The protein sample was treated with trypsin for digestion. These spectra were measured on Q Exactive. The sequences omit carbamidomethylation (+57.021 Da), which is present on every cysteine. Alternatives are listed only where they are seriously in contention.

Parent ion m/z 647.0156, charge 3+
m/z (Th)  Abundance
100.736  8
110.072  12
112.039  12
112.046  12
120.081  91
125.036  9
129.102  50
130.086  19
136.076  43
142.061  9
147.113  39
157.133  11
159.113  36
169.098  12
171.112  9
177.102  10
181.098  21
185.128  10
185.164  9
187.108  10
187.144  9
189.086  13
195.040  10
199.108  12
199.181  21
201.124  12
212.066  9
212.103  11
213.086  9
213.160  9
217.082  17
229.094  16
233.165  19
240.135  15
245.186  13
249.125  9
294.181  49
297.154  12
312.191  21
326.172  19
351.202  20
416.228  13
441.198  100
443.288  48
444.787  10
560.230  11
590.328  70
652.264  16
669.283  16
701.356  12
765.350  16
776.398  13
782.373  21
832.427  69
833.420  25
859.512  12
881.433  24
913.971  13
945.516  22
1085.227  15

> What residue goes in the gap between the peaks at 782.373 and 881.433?
A residue mass of 99.068, that of valine (V), matches the observed gap of 99.060.

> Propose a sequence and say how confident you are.
NNPDLDIVLIGGQPAAGFK
Confidence in the match: 99%
Alternative assignments: -

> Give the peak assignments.
imm. F 120.081, y(1)-H2O 129.102, y(1)-NH3 130.086, y(1) 147.113, b(2)-NH3 212.066, b(2) 229.094, PAA internal 240.135, y(2) 294.181, QPA internal 297.154, PDL internal 326.172, y(3) 351.202, PDLD internal 441.198, y(6) 590.328, b(6)-NH3 652.264, b(6) 669.283, y(7)-NH3 701.356, b(7)-NH3 765.350, b(7) 782.373, y(9) 832.427, b(8) 881.433, y(10) 945.516

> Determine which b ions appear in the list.
b2, b6, b7 and b8.

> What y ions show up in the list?
y1, y2, y3, y6, y9 and y10.

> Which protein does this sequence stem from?
Glycine reductase complex protein GrdD (grdD, S5ZS10, Treponema pedis), residues 53 to 71.

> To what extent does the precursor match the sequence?
From the calculated m/z, 647.0143, an error of +2.0 ppm follows.